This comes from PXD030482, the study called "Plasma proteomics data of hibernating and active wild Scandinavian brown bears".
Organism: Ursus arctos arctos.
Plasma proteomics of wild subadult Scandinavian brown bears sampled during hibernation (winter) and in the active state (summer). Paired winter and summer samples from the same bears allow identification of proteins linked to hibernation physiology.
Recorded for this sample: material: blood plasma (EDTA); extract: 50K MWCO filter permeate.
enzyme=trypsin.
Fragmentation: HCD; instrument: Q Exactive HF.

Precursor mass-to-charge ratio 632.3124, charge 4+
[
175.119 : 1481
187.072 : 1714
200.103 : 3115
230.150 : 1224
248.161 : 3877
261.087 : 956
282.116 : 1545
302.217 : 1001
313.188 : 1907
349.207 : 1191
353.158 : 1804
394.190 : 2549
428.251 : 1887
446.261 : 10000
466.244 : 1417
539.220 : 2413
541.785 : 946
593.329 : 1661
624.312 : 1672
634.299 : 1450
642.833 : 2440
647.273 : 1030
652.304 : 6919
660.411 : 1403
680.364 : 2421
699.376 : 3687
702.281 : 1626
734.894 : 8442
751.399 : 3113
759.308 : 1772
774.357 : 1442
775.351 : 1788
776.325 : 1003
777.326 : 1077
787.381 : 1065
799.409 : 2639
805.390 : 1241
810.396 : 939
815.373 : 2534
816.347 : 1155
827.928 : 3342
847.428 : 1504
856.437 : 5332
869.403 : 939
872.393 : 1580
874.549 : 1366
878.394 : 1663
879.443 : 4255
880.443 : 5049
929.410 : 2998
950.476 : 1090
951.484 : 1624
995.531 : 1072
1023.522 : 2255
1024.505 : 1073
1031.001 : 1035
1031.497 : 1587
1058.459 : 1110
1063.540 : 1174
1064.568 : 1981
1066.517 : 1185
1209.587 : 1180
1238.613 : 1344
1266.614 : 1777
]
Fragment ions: 248.16 y2 +TK | 349.21 y3 +T | 446.26 y4 +P | 593.33 y5 +F | 680.36 y6 +S | 751.40 y7 +A | 642.83 y11++ | 699.38 y12++ +L | 734.89 y13++ +A | 799.41 y14++ +E | 827.93 y15++ +G | 856.44 y16++ +G | 1031.00 y19++ +GEY | 1066.52 y20++ +A | 466.24 b5 | 652.30 b7 +GE | 815.37 b8 +Y | 872.39 b9 +G | 929.41 b10 +G | 1058.46 b11 +E | 428.25 y4-H2O | 847.43 y16-H2O++ | 634.30 b7-H2O | 230.15 a3 | 624.31 a7 | 187.07 int. GE | 353.16 int. GSHA | 1031.50 y19++ isotope
Candidate: IGSHAGEYGGEALERTFASFPTTK
Probability: 0.99
Runners-up: none
PTMs: none
Chemical formula: C112H168N30O37
Calculated mass: 2525.2187 Da
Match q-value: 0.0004
Protein: Hemoglobin subunit alpha (HBA, P68235)
Protein positions: 18-41
Neutral mass: 2525.220 Da